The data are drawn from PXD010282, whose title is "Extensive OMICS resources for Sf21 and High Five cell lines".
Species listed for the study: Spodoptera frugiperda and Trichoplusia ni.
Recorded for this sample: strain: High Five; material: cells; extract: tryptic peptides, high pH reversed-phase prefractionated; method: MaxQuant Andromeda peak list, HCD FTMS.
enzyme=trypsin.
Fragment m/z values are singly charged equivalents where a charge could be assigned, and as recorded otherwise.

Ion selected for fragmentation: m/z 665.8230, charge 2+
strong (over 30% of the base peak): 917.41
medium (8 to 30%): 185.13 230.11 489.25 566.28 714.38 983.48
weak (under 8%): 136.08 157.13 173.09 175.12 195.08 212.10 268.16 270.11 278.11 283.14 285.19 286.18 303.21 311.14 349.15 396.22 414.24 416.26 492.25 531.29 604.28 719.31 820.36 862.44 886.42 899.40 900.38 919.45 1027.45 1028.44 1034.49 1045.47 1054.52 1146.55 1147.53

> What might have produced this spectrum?
LATQPTDDWQR
Conf.: 99%
Lower-ranked matches: none

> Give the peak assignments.
157.13	a2
173.09	int AT
175.12	y1
185.13	b2
212.10	int TQ-H2O
230.11	int TQ
268.16	b3-H2O
286.18	b3
396.22	b4-H2O
414.24	b4
489.25	y3
604.28	y4
719.31	y5
820.36	y6
899.40	y7-H2O
900.38	y7-NH3
917.41	y7
1027.45	y8-H2O
1028.44	y8-NH3
1045.47	y8